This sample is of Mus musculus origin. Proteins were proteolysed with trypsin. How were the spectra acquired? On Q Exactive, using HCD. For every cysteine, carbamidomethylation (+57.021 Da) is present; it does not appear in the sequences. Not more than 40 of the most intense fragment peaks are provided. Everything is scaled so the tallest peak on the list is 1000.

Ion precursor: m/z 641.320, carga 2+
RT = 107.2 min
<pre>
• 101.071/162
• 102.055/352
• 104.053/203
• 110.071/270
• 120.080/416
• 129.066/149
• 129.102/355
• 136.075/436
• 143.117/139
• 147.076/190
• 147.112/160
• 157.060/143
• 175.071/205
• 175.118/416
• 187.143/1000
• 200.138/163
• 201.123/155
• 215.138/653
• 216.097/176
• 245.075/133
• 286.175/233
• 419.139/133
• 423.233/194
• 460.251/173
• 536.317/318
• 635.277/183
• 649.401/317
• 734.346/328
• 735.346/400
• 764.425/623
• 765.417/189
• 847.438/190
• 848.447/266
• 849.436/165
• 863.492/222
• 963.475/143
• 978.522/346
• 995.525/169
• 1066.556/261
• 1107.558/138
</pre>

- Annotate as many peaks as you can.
  175.118 y1, 423.233 y3, 536.317 y4, 649.401 y5, 764.425 y6, 863.492 y7, 978.522 y8, 1107.558 y9, 175.071 b2, 419.139 b4, 157.060 b2-18, 147.076 a2, 102.055 imm E, 120.080 imm F

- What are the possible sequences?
  SSEDVDIIFTR
Posterior probability: 99%
Runners-up: none found

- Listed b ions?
  b2 and b4.